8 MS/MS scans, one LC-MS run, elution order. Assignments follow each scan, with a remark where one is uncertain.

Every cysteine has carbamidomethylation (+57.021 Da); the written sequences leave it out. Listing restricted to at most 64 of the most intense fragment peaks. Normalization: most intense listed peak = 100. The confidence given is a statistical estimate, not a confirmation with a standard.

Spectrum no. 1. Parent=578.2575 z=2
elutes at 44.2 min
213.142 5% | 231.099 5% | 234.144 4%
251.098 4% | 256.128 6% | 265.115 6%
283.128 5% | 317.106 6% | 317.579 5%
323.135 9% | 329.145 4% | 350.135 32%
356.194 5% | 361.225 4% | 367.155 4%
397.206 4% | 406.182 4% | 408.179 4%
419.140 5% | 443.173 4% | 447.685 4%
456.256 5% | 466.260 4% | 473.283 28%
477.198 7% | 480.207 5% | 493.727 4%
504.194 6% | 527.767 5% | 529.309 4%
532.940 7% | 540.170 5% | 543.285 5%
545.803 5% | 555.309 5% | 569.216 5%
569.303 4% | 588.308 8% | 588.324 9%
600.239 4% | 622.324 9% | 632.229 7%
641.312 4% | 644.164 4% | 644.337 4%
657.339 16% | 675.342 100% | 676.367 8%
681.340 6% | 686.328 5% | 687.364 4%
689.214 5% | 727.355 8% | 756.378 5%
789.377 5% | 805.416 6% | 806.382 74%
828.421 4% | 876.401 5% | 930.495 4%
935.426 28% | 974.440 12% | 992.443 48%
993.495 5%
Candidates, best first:
1) YGEMSDNALR, probability 0.99
Monoisotopic mass: 1154.5026 Da | Intensity explained: 53% | Backbone bonds with an ion: 6 of 9 | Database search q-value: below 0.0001
Labelled peaks: 675.342 y6 | 806.382 y7 | 992.443 y9 | 350.135 b3 | 473.283 y4 | 935.426 y8 | 974.440 y9-H2O | 588.308 y5 | 456.256 y4-NH3

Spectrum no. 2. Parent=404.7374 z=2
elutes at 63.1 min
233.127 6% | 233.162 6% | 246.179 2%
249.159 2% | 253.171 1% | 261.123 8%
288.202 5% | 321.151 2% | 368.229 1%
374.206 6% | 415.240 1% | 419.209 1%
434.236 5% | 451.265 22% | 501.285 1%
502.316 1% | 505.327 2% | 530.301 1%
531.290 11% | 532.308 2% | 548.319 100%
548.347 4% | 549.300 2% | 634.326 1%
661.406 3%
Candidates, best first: no peptide assigned

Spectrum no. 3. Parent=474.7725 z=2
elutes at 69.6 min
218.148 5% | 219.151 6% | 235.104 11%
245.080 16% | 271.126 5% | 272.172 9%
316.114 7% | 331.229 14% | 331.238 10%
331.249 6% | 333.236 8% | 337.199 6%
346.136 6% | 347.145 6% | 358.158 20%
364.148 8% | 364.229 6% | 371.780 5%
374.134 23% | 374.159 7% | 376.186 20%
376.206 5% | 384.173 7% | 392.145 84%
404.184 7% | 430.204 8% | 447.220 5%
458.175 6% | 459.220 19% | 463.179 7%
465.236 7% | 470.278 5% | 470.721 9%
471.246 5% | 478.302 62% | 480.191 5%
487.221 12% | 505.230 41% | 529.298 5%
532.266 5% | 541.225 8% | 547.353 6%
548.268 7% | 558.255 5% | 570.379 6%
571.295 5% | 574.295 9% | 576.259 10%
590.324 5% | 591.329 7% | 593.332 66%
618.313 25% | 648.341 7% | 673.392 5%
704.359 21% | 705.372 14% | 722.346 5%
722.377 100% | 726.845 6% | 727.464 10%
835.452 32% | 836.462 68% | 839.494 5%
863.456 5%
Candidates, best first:
1) LIEDFLAK, probability 0.99
Monoisotopic mass: 947.5328 Da | Intensity explained: 54% | Backbone bonds with an ion: 6 of 7 | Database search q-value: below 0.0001
Labelled peaks: 722.377 y6 | 392.145 internal EDF | 593.332 y5 | 478.302 y4 | 505.230 internal IEDF | 835.452 y7 | 618.313 b5 | 374.134 internal EDF-H2O | 704.359 y6-H2O | 376.186 internal DFL | 358.158 internal IED | 331.238 y3 | 218.148 y2 | 471.246 b4

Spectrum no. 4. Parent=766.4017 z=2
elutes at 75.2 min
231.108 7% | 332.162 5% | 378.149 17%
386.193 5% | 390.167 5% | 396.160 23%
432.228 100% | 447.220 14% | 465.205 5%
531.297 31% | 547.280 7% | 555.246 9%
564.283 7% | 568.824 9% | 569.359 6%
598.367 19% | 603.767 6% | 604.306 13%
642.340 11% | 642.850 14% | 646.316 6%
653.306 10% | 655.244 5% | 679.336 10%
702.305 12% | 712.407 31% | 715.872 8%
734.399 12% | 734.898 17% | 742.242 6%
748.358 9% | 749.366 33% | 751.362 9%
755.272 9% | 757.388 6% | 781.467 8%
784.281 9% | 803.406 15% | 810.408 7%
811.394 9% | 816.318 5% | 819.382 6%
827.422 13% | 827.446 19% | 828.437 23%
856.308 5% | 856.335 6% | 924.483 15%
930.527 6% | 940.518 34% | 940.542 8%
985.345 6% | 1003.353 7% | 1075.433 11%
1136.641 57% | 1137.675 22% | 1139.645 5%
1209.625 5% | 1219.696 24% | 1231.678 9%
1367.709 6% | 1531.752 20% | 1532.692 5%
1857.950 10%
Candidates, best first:
1) FTM(+15.99)PVIDNPLNVR, probability 0.99
Monoisotopic mass: 1530.7864 Da | Intensity explained: 32% | Backbone bonds with an ion: 6 of 12 | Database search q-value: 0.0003
Labelled peaks: 1136.641 y10 | 940.518 y8 | 712.407 y6 | 396.160 b3 | 827.446 y7 | 598.367 y5 | 734.898 prec-CH4SO^2 isotope | 378.149 b3-H2O | 734.399 prec-CH4SO^2 | 642.340 y11^2 | 568.824 y10^2 | 810.408 y7-NH3 | 231.108 b2-H2O | 1367.709 y12-NH3 | 757.388 prec-H2O^2 | 332.162 b3-CH4SO

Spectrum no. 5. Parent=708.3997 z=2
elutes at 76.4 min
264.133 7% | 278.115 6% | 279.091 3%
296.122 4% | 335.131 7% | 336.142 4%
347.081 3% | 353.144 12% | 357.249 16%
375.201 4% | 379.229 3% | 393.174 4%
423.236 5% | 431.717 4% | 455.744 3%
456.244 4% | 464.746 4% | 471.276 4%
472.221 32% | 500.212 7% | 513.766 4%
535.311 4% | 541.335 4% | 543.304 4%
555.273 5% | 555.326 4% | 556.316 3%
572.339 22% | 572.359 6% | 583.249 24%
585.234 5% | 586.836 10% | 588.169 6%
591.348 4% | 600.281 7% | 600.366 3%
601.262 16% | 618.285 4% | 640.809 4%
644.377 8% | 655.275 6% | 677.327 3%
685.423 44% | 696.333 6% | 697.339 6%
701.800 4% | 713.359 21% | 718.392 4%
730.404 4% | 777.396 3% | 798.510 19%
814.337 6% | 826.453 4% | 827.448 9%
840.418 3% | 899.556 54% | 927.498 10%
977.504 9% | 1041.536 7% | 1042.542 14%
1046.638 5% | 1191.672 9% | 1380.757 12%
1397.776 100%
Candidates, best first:
1) QPSGFTLITNPIK, probability 0.99
Monoisotopic mass: 1414.7820 Da | Intensity explained: 43% | Backbone bonds with an ion: 7 of 12 | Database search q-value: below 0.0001
Labelled peaks: 899.556 y8 | 685.423 y6 | 572.339 y5 | 713.359 b7-H2O | 798.510 y7 | 601.262 b6-NH3 | 357.249 y3 | 353.144 b4-NH3 | 586.836 y11-H2O^2 | 927.498 b9-H2O | 644.377 y12^2 | 600.281 b6-H2O | 500.212 b5-NH3 | 1041.536 b10-H2O | 1046.638 y9 | 618.285 b6 | 296.122 b3-NH3 | 826.453 b8-H2O | 393.174 internal SGFT

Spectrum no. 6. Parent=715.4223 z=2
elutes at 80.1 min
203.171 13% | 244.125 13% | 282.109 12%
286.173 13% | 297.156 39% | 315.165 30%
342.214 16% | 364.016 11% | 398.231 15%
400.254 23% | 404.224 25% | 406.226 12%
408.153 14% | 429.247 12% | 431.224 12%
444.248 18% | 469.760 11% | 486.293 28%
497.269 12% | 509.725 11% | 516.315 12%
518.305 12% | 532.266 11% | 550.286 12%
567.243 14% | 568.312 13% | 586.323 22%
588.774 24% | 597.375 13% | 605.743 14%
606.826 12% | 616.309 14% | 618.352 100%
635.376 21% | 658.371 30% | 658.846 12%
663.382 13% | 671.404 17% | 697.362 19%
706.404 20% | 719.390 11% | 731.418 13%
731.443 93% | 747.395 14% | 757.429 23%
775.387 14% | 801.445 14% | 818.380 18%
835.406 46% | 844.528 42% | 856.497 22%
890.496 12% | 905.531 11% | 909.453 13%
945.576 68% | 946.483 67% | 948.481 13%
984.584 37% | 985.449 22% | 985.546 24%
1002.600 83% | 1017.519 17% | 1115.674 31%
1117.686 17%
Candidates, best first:
1) AATALGTLITLQTR, probability 0.99
Monoisotopic mass: 1428.8300 Da | Intensity explained: 45% | Backbone bonds with an ion: 8 of 13 | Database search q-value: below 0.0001
Labelled peaks: 618.352 y5 | 731.443 y6 | 1002.600 y9 | 945.576 y8 | 844.528 y7 | 297.156 b4-H2O | 984.584 y9-H2O | 1115.674 y10 | 315.165 b4 | 404.224 y3 | 586.323 b7 | 635.376 y12-H2O^2 | 706.404 prec-H2O^2 | 444.248 internal TLQT | 244.125 b3 | 568.312 b7-H2O

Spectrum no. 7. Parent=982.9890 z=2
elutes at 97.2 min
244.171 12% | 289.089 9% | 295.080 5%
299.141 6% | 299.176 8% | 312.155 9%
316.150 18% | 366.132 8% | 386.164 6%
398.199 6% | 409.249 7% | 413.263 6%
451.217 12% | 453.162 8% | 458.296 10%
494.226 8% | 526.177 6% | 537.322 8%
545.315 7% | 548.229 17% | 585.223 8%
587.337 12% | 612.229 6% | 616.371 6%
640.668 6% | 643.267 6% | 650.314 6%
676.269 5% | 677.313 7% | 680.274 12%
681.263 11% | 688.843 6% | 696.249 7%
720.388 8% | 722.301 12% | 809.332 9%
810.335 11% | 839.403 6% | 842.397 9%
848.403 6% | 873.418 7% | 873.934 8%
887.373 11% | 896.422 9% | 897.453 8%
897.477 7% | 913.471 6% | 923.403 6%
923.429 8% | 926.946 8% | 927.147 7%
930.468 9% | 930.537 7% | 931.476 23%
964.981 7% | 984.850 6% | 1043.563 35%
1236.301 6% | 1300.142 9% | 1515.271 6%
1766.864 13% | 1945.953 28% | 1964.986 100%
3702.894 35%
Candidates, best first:
1) ISDYSDQLLDDLETLPK, probability 0.90
Monoisotopic mass: 1963.9626 Da | Intensity explained: 19% | Backbone bonds with an ion: 7 of 16 | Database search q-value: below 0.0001
Labelled peaks: 1043.563 y9 | 316.150 b3 | 548.229 b5-H2O | 587.337 y5 | 681.263 b6 | 458.296 y4 | 809.332 b7 | 930.468 y8 | 873.934 y15-H2O^2

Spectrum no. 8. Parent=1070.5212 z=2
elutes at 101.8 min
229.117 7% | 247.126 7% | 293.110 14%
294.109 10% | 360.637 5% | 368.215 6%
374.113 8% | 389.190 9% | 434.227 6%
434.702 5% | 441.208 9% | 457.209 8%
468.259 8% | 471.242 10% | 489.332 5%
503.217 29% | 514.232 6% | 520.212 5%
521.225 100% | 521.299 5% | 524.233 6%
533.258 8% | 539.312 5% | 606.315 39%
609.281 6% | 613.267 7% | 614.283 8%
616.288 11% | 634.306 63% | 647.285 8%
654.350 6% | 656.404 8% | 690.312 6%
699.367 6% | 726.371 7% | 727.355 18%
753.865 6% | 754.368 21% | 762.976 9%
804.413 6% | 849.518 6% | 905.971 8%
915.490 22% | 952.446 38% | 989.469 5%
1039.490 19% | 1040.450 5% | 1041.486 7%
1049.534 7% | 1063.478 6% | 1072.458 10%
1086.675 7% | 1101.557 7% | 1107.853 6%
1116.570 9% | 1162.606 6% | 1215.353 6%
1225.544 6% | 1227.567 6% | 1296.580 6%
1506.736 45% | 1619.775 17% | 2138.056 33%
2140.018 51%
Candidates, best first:
1) EYLDIPLAWSPGDMIYEK, probability 0.90
Monoisotopic mass: 2139.0234 Da | Intensity explained: 56% | Backbone bonds with an ion: 7 of 17 | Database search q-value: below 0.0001
Labelled peaks: 521.225 b4 | 634.306 b5 | 2140.018 prec | 1506.736 y13 | 606.315 a5 | 952.446 y8 | 503.217 b4-H2O | 915.490 b8 | 1039.490 y9 | 293.110 b2 | 616.288 b5-H2O | 468.259 internal PLAW | 229.117 internal LD | 1101.557 b9 | 514.232 internal PGDMI | 1296.580 y11 | 753.865 y13^2 | 1225.544 y10

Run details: Sample source (organism): Schizosaccharomyces pombe 927. Recorded for this sample: material: mitochondria; extract: anti-cMyc immunoprecipitate. Protease used: trypsin. The mass spectrometer used for acquisition was timsTOF Pro.